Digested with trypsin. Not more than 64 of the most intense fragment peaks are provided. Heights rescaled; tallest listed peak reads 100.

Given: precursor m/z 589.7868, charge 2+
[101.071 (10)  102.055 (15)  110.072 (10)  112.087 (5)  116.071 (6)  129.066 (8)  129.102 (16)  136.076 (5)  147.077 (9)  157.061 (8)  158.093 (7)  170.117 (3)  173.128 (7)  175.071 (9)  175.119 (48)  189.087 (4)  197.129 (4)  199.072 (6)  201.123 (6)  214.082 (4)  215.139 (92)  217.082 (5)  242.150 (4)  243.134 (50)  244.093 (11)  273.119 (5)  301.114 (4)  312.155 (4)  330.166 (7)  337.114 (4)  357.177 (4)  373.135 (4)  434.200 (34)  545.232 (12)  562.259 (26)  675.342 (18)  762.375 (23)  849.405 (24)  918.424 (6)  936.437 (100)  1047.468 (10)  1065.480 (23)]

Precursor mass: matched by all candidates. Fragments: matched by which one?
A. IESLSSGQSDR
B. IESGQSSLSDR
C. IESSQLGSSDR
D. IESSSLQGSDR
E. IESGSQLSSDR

Which one? D, IESSSLQGSDR. Match counts for b and y ions: 7 for A, 6 for B, 7 for C, 10 for D and 6 for E.

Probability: 99%
Fragment matches:
Q immonium 101.07
E immonium 102.06
R-NH3 immonium 112.09
int(SS-CO) 147.08
int(SS-H2O) 157.06
y1-NH3 158.09
int(SL-CO) 173.13
int(SS) 175.07
y1 175.12
int(ES-CO) 189.09
int(ES-H2O) 199.07
int(SL) 201.12
a2 215.14
int(ES) 217.08
int(LQ) 242.15
b2 243.13
y2-NH3 273.12
b3-H2O 312.16
b3 330.17
y4 434.20
y5-NH3 545.23
y5 562.26
y6 675.34
y7 762.38
y8 849.41
y9-H2O 918.42
y9 936.44
y10-H2O 1047.47
y10 1065.48